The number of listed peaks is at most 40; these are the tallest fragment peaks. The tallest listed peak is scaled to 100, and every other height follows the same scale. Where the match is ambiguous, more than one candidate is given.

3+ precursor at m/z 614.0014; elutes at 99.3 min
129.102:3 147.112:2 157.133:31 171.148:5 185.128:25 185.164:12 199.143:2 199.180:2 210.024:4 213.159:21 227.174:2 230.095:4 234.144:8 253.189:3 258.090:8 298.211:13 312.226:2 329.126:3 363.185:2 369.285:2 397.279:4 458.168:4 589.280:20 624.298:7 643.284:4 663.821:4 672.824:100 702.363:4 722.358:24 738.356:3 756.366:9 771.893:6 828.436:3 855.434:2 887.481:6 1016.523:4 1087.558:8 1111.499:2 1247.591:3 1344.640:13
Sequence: ALIVVPC(cam)AEGKIPEESK
Reliability: 0.99
Elemental formula: C81H138N20O26S
Theoretical neutral mass: 1838.9812 Da
Error: +0.6 ppm
Share of listed intensity explained: 94%
Backbone bonds with an ion: 13 of 16
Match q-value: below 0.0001
Protein's organism: Homo sapiens
Assignments: 147.112 y(1), 234.144 y(2), 363.185 y(3), 589.280 y(5), 702.363 y(6), 887.481 y(8), 1016.523 y(9), 1087.558 y(10), 1247.591 y(11), 624.298 y(11) 2+, 1344.640 y(12), 672.824 y(12) 2+, 722.358 y(13) 2+, 771.893 y(14) 2+, 828.436 y(15) 2+, 185.128 b(2), 298.211 b(3), 397.279 b(4), 129.102 y(1)-H2O, 663.821 y(12)-H2O 2+, 157.133 a(2), 369.285 a(4), 171.148 int VV-CO, 185.164 int IV-CO, 199.143 int VV, 199.180 int LI-CO, 213.159 int IV, 227.174 int LI, 230.095 int PC(cam)-CO, 258.090 int PC(cam), 312.226 int IVV, 329.126 int PC(cam)A, 458.168 int PC(cam)AE, 643.284 int PC(cam)AEGK

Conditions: Species listed for the study: Homo sapiens and Mus musculus. Protease used: trypsin. The experiment used Q Exactive as its mass spectrometer.